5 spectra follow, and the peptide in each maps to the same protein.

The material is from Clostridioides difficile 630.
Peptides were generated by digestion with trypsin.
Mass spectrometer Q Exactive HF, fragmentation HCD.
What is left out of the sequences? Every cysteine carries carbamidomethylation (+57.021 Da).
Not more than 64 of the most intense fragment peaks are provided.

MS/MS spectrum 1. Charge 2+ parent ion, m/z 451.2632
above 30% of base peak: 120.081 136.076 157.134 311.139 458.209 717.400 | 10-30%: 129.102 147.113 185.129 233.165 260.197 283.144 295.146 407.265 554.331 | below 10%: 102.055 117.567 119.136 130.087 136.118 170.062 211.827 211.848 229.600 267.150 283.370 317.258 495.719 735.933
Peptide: ALYFFIK - 99%
Identified fragments: a2+ (157.134); internal YF (311.139); y5+ (717.400); imm. Y (136.076); imm. F (120.081); internal YFF (458.209); y4+ (554.331); y3+ (407.265); y2+ (260.197); internal YF-CO (283.144); y1+ (147.113); y1-H2O+ (129.102); b2+ (185.129); internal FF (295.146); y1-NH3+ (130.087); internal FF-CO (267.150)

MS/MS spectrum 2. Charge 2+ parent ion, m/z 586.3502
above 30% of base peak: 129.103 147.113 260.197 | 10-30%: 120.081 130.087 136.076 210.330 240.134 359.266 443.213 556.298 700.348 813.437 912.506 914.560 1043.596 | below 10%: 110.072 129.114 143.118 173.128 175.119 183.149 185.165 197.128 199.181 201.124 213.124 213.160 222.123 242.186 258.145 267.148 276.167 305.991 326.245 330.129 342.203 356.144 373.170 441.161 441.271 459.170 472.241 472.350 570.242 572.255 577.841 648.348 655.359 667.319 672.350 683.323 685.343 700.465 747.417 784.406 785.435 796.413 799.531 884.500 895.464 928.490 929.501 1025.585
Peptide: KEDVDILVLK - 99%
Identified fragments: y1-H2O+ (129.103); y1+ (147.113); y2+ (260.197); b7+ (813.437); y1-NH3+ (130.087); b8+ (912.506); y9+ (1043.596); y8+ (914.560); b6+ (700.348); b2-H2O+ (240.134); internal DVDI (443.213); y3+ (359.266); precursor-NH3++ (577.841); y2-H2O+ (242.186); internal VDIL (441.271); internal DIL (342.203); y7+ (799.531); b7-NH3+ (796.413); b2+ (258.145); y4+ (472.350); b6-NH3+ (683.323); b9+ (1025.585); y6+ (700.465); b5-NH3+ (570.242); b3+ (373.170); internal LV-CO (185.165); internal LV (213.160); internal DVD (330.129); internal EDVD (459.170); internal ILV (326.245); b3-NH3+ (356.144); b4+ (472.241)

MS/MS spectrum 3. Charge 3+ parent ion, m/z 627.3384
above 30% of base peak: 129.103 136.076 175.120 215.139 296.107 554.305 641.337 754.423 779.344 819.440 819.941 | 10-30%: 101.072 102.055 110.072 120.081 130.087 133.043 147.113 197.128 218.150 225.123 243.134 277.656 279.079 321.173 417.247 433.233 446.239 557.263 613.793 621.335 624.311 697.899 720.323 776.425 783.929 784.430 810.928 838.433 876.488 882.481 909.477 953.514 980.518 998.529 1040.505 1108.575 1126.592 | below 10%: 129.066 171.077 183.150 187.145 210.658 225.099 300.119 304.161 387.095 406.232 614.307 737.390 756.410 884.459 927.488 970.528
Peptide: ELAGDRITAAQISHIER - 99%
Identified fragments: y5+ (641.337); a2+ (215.139); y15++ 13C (819.941); y15++ (819.440); y6+ (754.423); y1+ (175.120); y4+ (554.305); b10+ (998.529); b11+ (1126.592); b9-H2O+ (909.477); y3+ (417.247); y14++ 13C (784.430); b2+ (243.134); imm. H (110.072); y14++ (783.929); imm. Q (101.072); b11-H2O+ (1108.575); y12++ (697.899); y5++ (321.173); precursor-H2O+++ (621.335); b2-H2O+ (225.123); y7+ (882.481); b10-H2O+ (980.518); y4++ (277.656); y15-NH3++ (810.928); y8+ (953.514); y7-NH3++ (433.233); b6-H2O+ (624.311); a1+ (102.055); b9+ (927.488); internal SH (225.099); y2+ (304.161); a10+ (970.528); internal AG (129.066); b7-H2O+ (737.390)

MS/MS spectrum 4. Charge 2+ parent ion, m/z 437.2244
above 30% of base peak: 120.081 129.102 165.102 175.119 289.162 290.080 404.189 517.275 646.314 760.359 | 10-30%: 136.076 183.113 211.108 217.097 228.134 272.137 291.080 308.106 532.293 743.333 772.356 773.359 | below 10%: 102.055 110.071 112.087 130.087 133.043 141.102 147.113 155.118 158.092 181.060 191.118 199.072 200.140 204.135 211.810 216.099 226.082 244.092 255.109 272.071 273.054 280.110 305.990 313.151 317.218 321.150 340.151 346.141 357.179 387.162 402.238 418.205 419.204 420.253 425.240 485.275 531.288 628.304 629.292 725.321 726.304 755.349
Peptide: INEIDNR - 99%
Identified fragments: y2+ (289.162); y6+ (760.359); y5+ (646.314); y1+ (175.119); y3+ (404.189); y4+ (517.275); y6-NH3+ (743.333); y2-NH3+ (272.137); b2+ (228.134); b2-NH3+ (211.108); imm. E (102.055); internal NE (244.092); b3+ (357.179); y1-NH3+ (158.092); a2+ (200.140); b3-NH3+ (340.151); y5-H2O+ (628.304); y3-NH3+ (387.162); internal NE-CO (216.099); internal NE-H2O (226.082); imm. R-NH3 (112.087); y5-NH3+ (629.292)

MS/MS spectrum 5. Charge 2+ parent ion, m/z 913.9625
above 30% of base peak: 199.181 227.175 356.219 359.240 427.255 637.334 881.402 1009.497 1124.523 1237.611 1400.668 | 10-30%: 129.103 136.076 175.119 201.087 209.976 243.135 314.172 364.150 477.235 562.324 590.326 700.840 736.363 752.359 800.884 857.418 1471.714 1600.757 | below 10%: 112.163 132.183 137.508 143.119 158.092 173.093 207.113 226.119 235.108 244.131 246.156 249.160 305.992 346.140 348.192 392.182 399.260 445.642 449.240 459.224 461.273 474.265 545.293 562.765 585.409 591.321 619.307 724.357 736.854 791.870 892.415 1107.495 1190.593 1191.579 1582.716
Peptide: IIEAYIDKEDYDLAR - 99%
Identified fragments: y9+ (1124.523); a2+ (199.181); y10+ (1237.611); b2+ (227.175); y8+ (1009.497); y11+ (1400.668); y3+ (359.240); b3+ (356.219); y7+ (881.402); b4+ (427.255); y5+ (637.334); y13+ (1600.757); y1+ (175.119); y13++ (800.884); internal IEAY (477.235); imm. Y (136.076); y12+ (1471.714); internal IEA (314.172); y12++ (736.363); y6+ (752.359); internal EAY (364.150); b5+ (590.326); y14++ (857.418); y11++ (700.840); a5+ (562.324); internal EA (201.087); internal IE (243.135); y13-H2O++ (791.870); y10++ (619.307); y4+ (474.265); internal AY (235.108); y9++ (562.765); internal EAY-H2O (346.140); internal YID (392.182); y2+ (246.156); internal AY-CO (207.113); internal AYI (348.192); internal EA-CO (173.093); internal DK (244.131); y1-NH3+ (158.092); a4+ (399.260); y9-NH3+ (1107.495); b10+ (1190.593)

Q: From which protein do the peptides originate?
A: Transcriptional regulator, TPR family (CD630_36680, Q181S0).

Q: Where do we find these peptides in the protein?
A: ELAGDRITAAQISHIER (23-39), ALYFFIK (141-147), INEIDNR (223-229), KEDVDILVLK (233-242), IIEAYIDKEDYDLAR (321-335).

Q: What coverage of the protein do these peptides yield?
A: Covered: 56 of 430 residues = 13%.